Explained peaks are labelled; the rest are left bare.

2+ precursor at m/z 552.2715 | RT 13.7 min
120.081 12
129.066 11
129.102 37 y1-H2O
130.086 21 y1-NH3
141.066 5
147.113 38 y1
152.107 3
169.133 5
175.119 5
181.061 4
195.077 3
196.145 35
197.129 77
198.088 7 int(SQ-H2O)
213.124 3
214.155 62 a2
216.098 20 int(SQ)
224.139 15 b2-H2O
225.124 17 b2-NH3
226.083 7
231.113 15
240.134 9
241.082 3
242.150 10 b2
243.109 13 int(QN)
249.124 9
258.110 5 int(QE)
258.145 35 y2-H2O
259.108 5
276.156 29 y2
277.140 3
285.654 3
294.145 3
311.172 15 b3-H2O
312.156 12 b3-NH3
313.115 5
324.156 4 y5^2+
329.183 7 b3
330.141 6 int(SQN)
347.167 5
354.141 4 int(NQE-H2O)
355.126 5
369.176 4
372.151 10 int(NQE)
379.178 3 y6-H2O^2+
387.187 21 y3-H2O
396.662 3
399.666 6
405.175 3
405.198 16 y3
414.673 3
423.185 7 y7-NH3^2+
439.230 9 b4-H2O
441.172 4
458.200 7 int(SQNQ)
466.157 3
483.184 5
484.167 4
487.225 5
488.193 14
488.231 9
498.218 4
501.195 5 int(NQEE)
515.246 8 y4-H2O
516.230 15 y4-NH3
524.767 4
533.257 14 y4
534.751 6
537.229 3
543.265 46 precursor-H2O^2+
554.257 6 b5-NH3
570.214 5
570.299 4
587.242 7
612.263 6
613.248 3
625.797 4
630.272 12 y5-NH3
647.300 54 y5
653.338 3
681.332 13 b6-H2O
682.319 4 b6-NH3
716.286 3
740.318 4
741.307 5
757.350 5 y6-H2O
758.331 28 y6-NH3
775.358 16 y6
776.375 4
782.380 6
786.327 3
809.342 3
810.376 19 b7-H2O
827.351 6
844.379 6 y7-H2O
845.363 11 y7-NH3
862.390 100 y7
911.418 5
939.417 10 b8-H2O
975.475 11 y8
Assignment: QLSQNQEEK, confident, 99%
Elemental formula: C44H74N14O19
Error: +2.7 ppm
Bonds covered: 8 of 8
Source protein: Centrosome-associated protein CEP250 (CEP250, Q9BV73)
Residues: 1293-1301
Observed mass: 1102.528 Da
Order taken from the database: none

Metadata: Species sampled: Homo sapiens. Sample details: clinical group: histologically normal; time: adult; material: natural killer cells; extract: SDS-PAGE gel protein fractionation; method: gel fractionation, LTQ Orbitrap Elite; fraction: 05. Proteolysis was carried out with trypsin. Dissociation method: HCD.